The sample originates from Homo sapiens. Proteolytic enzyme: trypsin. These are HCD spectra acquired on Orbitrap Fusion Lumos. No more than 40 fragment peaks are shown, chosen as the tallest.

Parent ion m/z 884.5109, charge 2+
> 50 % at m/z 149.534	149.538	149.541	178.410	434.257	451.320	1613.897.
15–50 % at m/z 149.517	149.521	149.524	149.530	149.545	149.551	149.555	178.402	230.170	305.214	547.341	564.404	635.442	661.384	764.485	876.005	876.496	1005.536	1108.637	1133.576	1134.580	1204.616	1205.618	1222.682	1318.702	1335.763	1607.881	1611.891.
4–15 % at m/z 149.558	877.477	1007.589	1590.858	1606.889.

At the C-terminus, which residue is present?
Lysine, i.e. K.

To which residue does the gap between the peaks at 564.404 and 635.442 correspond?
Gap of 71.038 observed, consistent with residue mass 71.037 for alanine (A).

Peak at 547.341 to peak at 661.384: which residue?
A residue mass of 114.043, that of asparagine (N), matches the observed gap of 114.043.

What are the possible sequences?
[+304.2071]-EINTNQEALK[+304.2071] - high

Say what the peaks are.
y1: 451.320
y2: 564.404
y3: 635.442
y4: 764.485
b1: 434.257
b2: 547.341
b3: 661.384
b7: 1133.576
b8: 1204.616
intact tag: 305.214

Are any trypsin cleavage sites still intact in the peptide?
None.

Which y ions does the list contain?
y1, y2, y3 and y4.

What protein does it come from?
V-type proton ATPase 116 kDa subunit a 1 (ATP6V0A1, Q93050), residues 110 to 119.